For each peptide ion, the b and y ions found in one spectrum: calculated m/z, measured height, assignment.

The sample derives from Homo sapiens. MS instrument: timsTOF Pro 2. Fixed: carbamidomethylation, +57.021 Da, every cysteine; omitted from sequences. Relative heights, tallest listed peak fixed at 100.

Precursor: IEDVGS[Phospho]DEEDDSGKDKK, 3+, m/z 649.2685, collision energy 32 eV
    147.113 : 100.0 y1+
    243.134 : 72.5 b2+
    275.208 : 12.6 y2+
    358.161 : 9.4 b3+
    389.209 : 15.1 y7++
    390.235 : 13.5 y3+
    457.229 : 6.5 b4+
    518.330 : 10.5 y4+
    575.351 : 12.0 y5+
    662.383 : 24.6 y6+
    777.410 : 18.5 y7+
    892.437 : 12.4 y8+
    1021.480 : 12.7 y9+
    1150.522 : 10.4 y10+

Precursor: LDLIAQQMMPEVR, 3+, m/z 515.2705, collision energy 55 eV
    229.118 : 60.8 b2+
    274.187 : 59.8 y2+
    342.202 : 48.0 b3+
    403.230 : 70.6 y3+
    455.286 : 60.8 b4+
    500.283 : 100.0 y4+
    631.323 : 24.5 y5+
    762.364 : 63.7 y6+
    890.422 : 47.1 y7+

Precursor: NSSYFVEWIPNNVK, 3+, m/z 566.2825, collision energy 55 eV
    202.082 : 100.0 b2+
    246.181 : 75.0 y2+
    289.114 : 65.0 b3+
    360.224 : 16.2 y3+
    474.267 : 51.3 y4+
    571.320 : 96.9 y5+
    599.246 : 20.0 b5+
    684.404 : 40.0 y6+
    870.483 : 41.3 y7+
    999.526 : 28.1 y8+

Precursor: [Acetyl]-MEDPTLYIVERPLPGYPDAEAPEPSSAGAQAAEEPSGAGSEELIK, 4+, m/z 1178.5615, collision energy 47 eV
    147.113 : 100.0 y1+
    174.058 : 79.8 b1+
    303.101 : 22.2 b2+
    373.281 : 3.9 y3+
    418.128 : 23.4 b3+
    502.324 : 23.4 y4+
    515.181 : 32.7 b4+
    544.285 : 42.0 y11++
    616.228 : 8.9 b5+
    631.366 : 20.6 y5+
    695.340 : 7.8 b11++
    708.846 : 19.8 y14++
    718.398 : 20.6 y6+
    729.312 : 4.3 b6+
    775.420 : 25.7 y7+
    800.408 : 17.9 b13++
    808.394 : 17.9 y16++
    846.457 : 19.8 y8+
    892.376 : 19.8 b7+
    903.478 : 7.8 y9+
    990.510 : 7.8 y10+
    1043.500 : 23.4 y22++
    1087.563 : 39.3 y11+
    1156.548 : 25.3 y24++
    1192.067 : 24.9 y25++
    1216.606 : 13.2 y12+
    1345.648 : 29.6 y13+
    1389.672 : 19.5 b11+
    1416.685 : 16.3 y14+
    1486.725 : 8.2 b12+
    1487.722 : 9.3 y15+
    1599.809 : 14.0 b13+
    1615.781 : 9.7 y16+
    1686.818 : 4.3 y17+
    1743.840 : 26.1 y18+
    1753.883 : 3.5 b15+
    1814.877 : 7.8 y19+
    1916.946 : 10.1 b16+

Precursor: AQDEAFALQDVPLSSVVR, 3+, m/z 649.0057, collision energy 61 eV
    175.119 : 36.0 y1+
    200.103 : 29.7 b2+
    274.187 : 16.8 y2+
    315.130 : 23.3 b3+
    373.256 : 6.0 y3+
    379.232 : 22.0 y7++
    444.173 : 15.6 b4+
    460.288 : 39.5 y4+
    515.210 : 13.9 b5+
    547.320 : 59.0 y5+
    606.851 : 6.7 y11++
    660.404 : 31.6 y6+
    662.278 : 10.8 b6+
    733.315 : 20.4 b7+
    757.457 : 100.0 y7+
    846.399 : 12.7 b8+
    856.525 : 15.4 y8+
    971.552 : 33.7 y9+
    974.458 : 1.9 b9+
    1099.611 : 5.0 y10+
    1212.695 : 21.4 y11+
    1283.732 : 7.5 y12+
    1430.800 : 2.5 y13+

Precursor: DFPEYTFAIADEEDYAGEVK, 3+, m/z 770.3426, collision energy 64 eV
    246.181 : 43.2 y2+
    263.103 : 23.8 b2+
    360.155 : 50.5 b3+
    432.245 : 18.4 y4+
    489.198 : 16.5 b4+
    503.282 : 65.5 y5+
    520.233 : 20.4 y9++
    652.261 : 9.7 b5+
    666.346 : 26.2 y6+
    753.309 : 33.5 b6+
    781.373 : 78.7 y7+
    900.377 : 40.8 b7+
    910.415 : 46.6 y8+
    971.415 : 27.7 b8+
    1039.458 : 19.9 y9+
    1084.499 : 13.6 b9+
    1154.485 : 100.0 y10+
    1155.536 : 5.3 b10+
    1225.522 : 60.2 y11+
    1338.606 : 31.1 y12+
    1409.643 : 26.2 y13+
    1556.712 : 17.0 y14+
    1657.759 : 13.1 y15+
    1820.823 : 19.4 y16+

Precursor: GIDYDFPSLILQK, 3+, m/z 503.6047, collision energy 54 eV
    171.113 : 100.0 b2+
    275.171 : 64.4 y2+
    388.255 : 63.2 y3+
    501.340 : 31.0 y4+
    614.424 : 62.1 y5+
    701.456 : 43.7 y6+
    798.508 : 27.6 y7+
    945.577 : 62.1 y8+

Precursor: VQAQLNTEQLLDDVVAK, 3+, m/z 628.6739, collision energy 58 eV
    228.134 : 100.0 b2+
    317.218 : 89.7 y3+
    416.287 : 53.6 y4+
    427.230 : 72.2 b4+
    531.314 : 54.6 y5+
    540.314 : 68.0 b5+
    646.341 : 49.5 y6+
    654.357 : 18.6 b6+
    872.509 : 26.8 y8+
    884.447 : 21.7 b8+

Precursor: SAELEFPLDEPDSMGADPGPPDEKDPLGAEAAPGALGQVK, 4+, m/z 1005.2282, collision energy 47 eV
    147.113 : 73.0 y1+
    159.076 : 63.1 b2+
    288.119 : 37.6 b3+
    385.232 : 57.5 y8++
    431.261 : 6.4 y4+
    530.246 : 22.0 b5+
    544.345 : 19.9 y5+
    615.382 : 15.6 y6+
    641.362 : 41.1 y14++
    672.404 : 39.0 y7+
    769.457 : 100.0 y8+
    840.494 : 14.2 y9+
    911.531 : 19.9 y10+
    1002.478 : 36.2 b9+
    1030.537 : 41.8 y21++
    1040.573 : 35.4 y11+
    1111.611 : 7.8 y12+
    1168.632 : 23.4 y13+
    1378.769 : 45.4 y15+
    1493.796 : 8.5 y16+
    1963.013 : 43.3 y20+